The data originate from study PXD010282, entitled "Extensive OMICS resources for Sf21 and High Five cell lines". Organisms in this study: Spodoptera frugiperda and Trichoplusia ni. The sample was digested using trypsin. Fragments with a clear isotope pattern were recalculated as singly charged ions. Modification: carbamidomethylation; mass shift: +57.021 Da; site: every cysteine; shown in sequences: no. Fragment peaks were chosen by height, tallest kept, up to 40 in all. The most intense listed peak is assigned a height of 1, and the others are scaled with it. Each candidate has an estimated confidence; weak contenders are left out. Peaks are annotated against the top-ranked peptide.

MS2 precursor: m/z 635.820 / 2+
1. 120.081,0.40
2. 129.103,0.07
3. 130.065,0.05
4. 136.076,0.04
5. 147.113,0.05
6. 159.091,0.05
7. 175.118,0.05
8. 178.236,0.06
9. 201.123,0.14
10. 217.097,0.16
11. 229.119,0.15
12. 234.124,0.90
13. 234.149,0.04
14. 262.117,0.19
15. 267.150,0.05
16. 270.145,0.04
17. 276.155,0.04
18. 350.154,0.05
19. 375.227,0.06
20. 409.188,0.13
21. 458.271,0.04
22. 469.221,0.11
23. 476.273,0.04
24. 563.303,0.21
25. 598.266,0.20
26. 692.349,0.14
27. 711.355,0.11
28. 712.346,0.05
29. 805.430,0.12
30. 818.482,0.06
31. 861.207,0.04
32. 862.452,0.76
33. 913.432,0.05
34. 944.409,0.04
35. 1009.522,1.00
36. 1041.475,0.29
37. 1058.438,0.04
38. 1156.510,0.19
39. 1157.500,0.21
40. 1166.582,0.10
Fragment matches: y1 +K = 147.113, y2 +E = 276.155, y3 +V = 375.227, y4 +T = 476.273, y5 +S = 563.303, y6 +E = 692.349, y7 +L = 805.430, y8 +G = 862.452, y9 +F = 1009.522, b2 +NF = 262.117, b3 +F = 409.188, y1-H2O = 129.103, a2 = 234.124, internal-TV = 201.123, internal-VE = 229.119, Imm-F = 120.081
Putative IDs:
1. NFFGLESTVEK	very high
Modified residues: none
Chemical formula: C58H87N13O19
Bonds covered: 9 of 10
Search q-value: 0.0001
Neutral mass: 1269.625 Da
Order not shown by the fragments: N1-F2